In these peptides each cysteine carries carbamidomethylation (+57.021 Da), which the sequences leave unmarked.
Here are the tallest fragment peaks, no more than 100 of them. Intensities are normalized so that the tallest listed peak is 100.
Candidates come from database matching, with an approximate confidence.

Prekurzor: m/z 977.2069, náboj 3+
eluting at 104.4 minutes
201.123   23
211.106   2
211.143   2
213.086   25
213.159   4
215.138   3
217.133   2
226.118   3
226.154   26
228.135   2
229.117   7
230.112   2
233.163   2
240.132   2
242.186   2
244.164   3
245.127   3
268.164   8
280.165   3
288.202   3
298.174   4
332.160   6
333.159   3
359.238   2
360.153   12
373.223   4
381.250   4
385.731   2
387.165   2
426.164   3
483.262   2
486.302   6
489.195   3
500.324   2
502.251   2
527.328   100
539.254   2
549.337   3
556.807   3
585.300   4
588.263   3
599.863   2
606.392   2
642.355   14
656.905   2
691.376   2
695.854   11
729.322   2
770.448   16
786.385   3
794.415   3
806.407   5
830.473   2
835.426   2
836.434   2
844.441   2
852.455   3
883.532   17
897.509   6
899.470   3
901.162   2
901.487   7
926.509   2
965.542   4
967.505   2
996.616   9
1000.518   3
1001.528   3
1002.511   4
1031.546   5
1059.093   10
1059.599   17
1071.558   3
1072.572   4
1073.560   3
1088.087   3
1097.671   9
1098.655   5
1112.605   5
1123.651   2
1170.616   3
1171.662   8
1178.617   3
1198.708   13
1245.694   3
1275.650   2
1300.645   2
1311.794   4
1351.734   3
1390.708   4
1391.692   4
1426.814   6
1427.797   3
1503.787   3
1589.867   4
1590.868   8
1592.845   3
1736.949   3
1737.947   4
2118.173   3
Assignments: y2+ at 288.20; y3+ at 359.24; y5+ at 527.33; y6+ at 642.36; y7+ at 770.45; y7++ at 385.73; y8+ at 883.53; y9+ at 996.62; y10+ at 1097.67; y10++ at 549.34; y11+ at 1198.71; y11++ at 599.86; y12+ at 1311.79; y13+ at 1426.81; y14+ at 1589.87; y15+ at 1736.95; y19++ at 1059.09; y21++ at 1171.66; y24+++ at 901.16; b2+ at 229.12; b5+ at 588.26; b13+ at 1503.79; b2-H2O+ at 211.11; a2+ at 201.12; a3+ at 298.17; int. PD at 213.09; int. IT at 215.14; int. FP-CO at 217.13; int. PK at 226.15; int. PAA at 240.13; int. LK at 242.19; int. FP at 245.13; int. PGI at 268.16; int. PDF at 360.15; int. FPK at 373.22; int. PGIL at 381.25; int. FYD at 426.16; int. PDFPK at 585.30; int. PKPGIL at 606.39; int. PGILFY at 691.38; y19++ iso1 at 1059.60; y15+ iso1 at 1737.95
Candidate: EVPDFPKPGILFYDITTLLKDPAALR
Confidence: 0.99
PTMs: none
Molecular formula: C139H217N31O38
Theoretical neutral mass: 2928.6001 Da
Precursor mass error: -0.4 ppm
Protein: Adenine phosphoribosyltransferase (apt, A0A0K2G9E4)
Residues: 12-37
Residues whose order the peaks leave open: E1-V2, P3-F5, P6-K7, P8-L11, P22-A23, L25-R26

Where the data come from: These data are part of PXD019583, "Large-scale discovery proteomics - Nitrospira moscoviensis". Organism: Nitrospira moscoviensis. Recorded for this sample: run type: fraction series; strain: M-1; genome: NZ_CP011801.1; material: cells; medium: NOB mineral salts medium with nitrite; setting: membrane bioreactor, steady state; extract: soluble protein fraction, high pH reversed-phase fractionated; fraction: high pH fraction 8. The proteins were cleaved with trypsin. The mass spectrometer used for acquisition was Q Exactive.